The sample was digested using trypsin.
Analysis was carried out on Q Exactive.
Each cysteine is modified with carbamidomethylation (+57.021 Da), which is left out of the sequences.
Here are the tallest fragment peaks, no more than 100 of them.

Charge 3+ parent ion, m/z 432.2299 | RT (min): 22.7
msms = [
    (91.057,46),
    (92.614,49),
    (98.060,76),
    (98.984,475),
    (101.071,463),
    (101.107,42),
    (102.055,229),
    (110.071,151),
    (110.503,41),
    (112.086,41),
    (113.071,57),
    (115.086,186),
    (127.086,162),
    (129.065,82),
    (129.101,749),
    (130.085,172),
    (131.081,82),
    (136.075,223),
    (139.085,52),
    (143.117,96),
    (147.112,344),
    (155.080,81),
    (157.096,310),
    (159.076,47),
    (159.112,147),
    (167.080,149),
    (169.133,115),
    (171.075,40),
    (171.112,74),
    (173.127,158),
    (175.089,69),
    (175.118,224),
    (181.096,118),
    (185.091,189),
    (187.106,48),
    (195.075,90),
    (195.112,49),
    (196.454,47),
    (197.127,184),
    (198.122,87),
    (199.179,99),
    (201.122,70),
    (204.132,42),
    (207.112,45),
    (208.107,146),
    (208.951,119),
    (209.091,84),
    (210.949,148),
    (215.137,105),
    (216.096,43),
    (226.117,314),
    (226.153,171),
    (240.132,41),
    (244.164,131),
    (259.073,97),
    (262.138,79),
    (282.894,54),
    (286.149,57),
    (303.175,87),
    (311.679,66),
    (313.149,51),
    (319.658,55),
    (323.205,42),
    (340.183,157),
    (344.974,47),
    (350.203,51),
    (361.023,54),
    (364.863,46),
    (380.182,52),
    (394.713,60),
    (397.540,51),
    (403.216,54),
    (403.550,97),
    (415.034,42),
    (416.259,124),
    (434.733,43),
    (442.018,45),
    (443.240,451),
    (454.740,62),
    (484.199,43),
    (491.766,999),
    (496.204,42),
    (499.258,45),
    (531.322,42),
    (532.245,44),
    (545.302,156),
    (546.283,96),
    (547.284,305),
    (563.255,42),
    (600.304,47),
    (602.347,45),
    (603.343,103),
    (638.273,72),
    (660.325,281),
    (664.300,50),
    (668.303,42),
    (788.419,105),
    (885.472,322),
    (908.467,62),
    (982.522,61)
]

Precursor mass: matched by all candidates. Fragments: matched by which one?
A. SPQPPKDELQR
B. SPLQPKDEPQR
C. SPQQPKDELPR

Pick A, SPQPPKDELQR. Matching b and y ions: 13 for A, 4 for B and 5 for C.

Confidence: 99%
Fragment assignments:
ion	m/z
y1	175.118
y2	303.175
y3	416.259
y4	545.302
y5	660.325
y6	788.419
y6++	394.713
y7	885.472
y7++	443.240
y8	982.522
y8++	491.766
y10+++	403.216
b2	185.091
b3	313.149
y2-NH3	286.149
y9-NH3++	547.284
b2-H2O	167.080
a2	157.096
int(PPK)	323.205
Q immonium	101.071
K immonium	101.107
E immonium	102.055
R-NH3 immonium	112.086